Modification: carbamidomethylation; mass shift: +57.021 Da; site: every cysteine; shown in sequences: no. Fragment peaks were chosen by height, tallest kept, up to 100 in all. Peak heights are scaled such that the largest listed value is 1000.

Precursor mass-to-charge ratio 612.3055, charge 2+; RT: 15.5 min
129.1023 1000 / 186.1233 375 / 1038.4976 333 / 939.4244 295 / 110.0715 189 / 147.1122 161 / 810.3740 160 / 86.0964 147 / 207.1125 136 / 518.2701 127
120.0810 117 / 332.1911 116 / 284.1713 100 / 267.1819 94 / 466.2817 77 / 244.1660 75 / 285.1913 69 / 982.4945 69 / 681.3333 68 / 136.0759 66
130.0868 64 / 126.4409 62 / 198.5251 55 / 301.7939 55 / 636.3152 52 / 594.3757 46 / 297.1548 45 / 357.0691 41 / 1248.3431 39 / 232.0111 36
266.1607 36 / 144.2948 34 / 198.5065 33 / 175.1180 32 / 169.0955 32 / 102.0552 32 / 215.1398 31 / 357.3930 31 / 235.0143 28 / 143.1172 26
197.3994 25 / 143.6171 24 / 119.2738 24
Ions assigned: Imm-E (102.0552) | y1-H2O+ (129.1023) | y1-NH3+ (130.0868) | Imm-Y (136.0759) | y1+ (147.1122) | b2-NH3+ (169.0955) | b2+ (186.1233) | b3-H2O+ (267.1819) | b3+ (285.1913) | y3+ (332.1911) | y4+ (518.2701) | y5+ (681.3333) | y6+ (810.3740) | y7+ (939.4244)
Leading candidate: GKVEEYWGQK
Match confidence: 99%
Modified residues: none
Precursor error: -1.5 ppm
Bond coverage: 7 of 9
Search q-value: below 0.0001
Source protein: Sulfite reductase [NADPH] subunit beta (SMACR_07163, A0A8S8ZTY8)
Protein positions: 1280-1289
Protein's organism: Sordaria macrospora
Observed mass: 1222.596 Da
Order not fixed by the main ion series: G1-K2, G8-Q9

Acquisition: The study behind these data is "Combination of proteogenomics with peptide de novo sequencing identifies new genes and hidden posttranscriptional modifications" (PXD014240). Taxon: Sordaria macrospora. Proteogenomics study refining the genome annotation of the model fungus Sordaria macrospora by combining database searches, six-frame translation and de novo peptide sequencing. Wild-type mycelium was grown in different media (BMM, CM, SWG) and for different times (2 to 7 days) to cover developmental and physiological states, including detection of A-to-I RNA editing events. The peptides come from proteins digested with trypsin.